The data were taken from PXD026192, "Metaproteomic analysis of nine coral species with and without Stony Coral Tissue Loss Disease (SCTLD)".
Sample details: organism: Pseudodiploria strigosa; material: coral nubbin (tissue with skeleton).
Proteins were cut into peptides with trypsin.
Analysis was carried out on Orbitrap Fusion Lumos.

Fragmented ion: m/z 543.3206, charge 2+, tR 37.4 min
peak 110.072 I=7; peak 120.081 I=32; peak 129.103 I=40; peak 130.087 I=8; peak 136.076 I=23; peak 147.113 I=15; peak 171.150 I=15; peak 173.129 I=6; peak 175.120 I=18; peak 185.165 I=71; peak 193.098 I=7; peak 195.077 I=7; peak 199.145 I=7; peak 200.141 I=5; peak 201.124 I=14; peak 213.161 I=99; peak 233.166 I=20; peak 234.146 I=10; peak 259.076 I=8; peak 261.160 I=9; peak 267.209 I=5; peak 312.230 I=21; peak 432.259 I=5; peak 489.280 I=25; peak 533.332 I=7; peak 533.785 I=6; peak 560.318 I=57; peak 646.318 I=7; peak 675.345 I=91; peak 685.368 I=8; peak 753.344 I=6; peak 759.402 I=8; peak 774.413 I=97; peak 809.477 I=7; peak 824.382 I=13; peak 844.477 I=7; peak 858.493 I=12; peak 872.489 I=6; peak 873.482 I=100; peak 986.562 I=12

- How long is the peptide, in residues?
  It has 11 residues.

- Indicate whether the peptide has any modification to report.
  No reportable modification.

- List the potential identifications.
  VLVVDAGGSLR
Probability correct: 99%
Not ruled out: none in contention

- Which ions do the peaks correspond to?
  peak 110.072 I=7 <?>; peak 120.081 I=32 <?>; peak 129.103 I=40 <?>; peak 130.087 I=8 <?>; peak 136.076 I=23 <?>; peak 147.113 I=15 <?>; peak 171.150 I=15 <int VV-CO>; peak 173.129 I=6 <int SL-CO>; peak 175.120 I=18 <y1+>; peak 185.165 I=71 <a2+>; peak 193.098 I=7 <?>; peak 195.077 I=7 <?>; peak 199.145 I=7 <int VV>; peak 200.141 I=5 <?>; peak 201.124 I=14 <int SL>; peak 213.161 I=99 <b2+>; peak 233.166 I=20 <?>; peak 234.146 I=10 <?>; peak 259.076 I=8 <?>; peak 261.160 I=9 <?>; peak 267.209 I=5 <?>; peak 312.230 I=21 <b3+>; peak 432.259 I=5 <y4+>; peak 489.280 I=25 <y5+>; peak 533.332 I=7 <?>; peak 533.785 I=6 <?>; peak 560.318 I=57 <y6+>; peak 646.318 I=7 <?>; peak 675.345 I=91 <y7+>; peak 685.368 I=8 <?>; peak 753.344 I=6 <?>; peak 759.402 I=8 <?>; peak 774.413 I=97 <y8+>; peak 809.477 I=7 <?>; peak 824.382 I=13 <?>; peak 844.477 I=7 <?>; peak 858.493 I=12 <?>; peak 872.489 I=6 <?>; peak 873.482 I=100 <y9+>; peak 986.562 I=12 <y10+>